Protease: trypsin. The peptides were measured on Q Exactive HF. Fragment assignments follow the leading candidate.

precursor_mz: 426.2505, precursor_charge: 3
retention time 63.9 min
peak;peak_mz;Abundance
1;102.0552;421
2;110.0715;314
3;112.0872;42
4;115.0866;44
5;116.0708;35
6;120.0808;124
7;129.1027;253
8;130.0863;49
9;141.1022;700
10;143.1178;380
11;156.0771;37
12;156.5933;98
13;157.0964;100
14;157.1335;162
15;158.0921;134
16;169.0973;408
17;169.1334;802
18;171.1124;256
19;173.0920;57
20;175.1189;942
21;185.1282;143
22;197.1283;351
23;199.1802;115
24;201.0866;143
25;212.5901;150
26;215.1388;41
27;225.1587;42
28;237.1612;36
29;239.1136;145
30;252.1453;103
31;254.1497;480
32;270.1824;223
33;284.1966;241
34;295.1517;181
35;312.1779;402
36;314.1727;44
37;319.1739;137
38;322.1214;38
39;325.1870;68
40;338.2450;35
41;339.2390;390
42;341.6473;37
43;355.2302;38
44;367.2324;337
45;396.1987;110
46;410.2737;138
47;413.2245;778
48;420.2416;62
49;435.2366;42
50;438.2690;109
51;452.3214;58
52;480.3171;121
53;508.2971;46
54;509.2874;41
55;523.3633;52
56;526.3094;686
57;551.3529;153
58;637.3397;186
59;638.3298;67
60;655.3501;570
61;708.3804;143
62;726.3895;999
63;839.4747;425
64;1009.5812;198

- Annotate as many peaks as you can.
  y1 +R = 175.1189, y2 +H = 312.1779, y2^2+ = 156.5933, y3 +T = 413.2245, y4 +L = 526.3094, y5 +E = 655.3501, y6 +A = 726.3895, y7 +L = 839.4747, y7^2+ = 420.2416, y9 +GL = 1009.5812, b2 +AP = 169.0973, b4 +VG = 325.1870, b5 +L = 438.2690, b6 +L = 551.3529, y1-NH3 = 158.0921, y2-NH3 = 295.1517, y3-NH3 = 396.1987, y4-H2O = 508.2971, y4-NH3 = 509.2874, y5-H2O = 637.3397, y5-NH3 = 638.3298, y5-H2O^2+ = 319.1739, y6-H2O = 708.3804, a2 = 141.1022, a5 = 410.2737, a6 = 523.3633, internal VG-CO = 129.1027, internal GL-CO = 143.1178, internal VG = 157.0964, internal LA-CO = 157.1335, internal PV-CO = 169.1334, internal GL = 171.1124, internal AE-CO = 173.0920, internal LA = 185.1282, internal PV = 197.1283, internal AE = 201.0866, internal LT = 215.1388, internal TH = 239.1136, internal PVG = 254.1497, internal VGL = 270.1824, internal GLL = 284.1966, internal LAE = 314.1727, internal PVGL = 367.2324, internal PVGLL = 480.3171, immonium E = 102.0552, immonium H = 110.0715, immonium R-NH3 = 112.0872

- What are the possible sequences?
  APVGLLAELTHR (confident, 99%)